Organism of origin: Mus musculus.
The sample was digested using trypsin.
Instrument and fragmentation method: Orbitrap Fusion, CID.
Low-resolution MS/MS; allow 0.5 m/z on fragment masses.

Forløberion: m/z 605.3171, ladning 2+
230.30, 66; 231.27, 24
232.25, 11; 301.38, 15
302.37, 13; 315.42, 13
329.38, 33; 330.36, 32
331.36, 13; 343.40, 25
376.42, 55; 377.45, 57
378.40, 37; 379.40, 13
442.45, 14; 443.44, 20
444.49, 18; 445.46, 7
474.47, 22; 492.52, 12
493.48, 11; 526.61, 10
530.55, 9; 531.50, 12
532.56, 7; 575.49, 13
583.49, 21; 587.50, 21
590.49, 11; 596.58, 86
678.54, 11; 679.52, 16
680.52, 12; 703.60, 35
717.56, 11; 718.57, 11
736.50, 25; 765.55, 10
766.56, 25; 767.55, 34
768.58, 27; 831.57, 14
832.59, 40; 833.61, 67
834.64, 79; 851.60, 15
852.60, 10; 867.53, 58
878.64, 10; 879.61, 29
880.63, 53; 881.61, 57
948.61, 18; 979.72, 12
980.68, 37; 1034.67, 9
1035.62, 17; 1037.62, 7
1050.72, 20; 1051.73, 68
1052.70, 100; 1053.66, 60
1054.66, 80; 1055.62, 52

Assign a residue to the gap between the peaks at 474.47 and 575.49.
Delta = 101.02; match: threonine (T) (residue mass 101.05).

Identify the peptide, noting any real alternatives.
[TMT6plex]-LMTQMNSR
Probability correct: 0.99

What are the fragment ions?
315.42 (a1) | 343.40 (b1) | 376.42 (y3) | 474.47 (b2) | 575.49 (b3) | 596.58 (parent-H2O^2) | 703.60 (b4) | 736.50 (y6) | 834.64 (b5) | 867.53 (y7) | 948.61 (b6) | 1035.62 (b7)

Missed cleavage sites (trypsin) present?
No missed cleavages.

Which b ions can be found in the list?
b1, b2, b3, b4, b5, b6 and b7.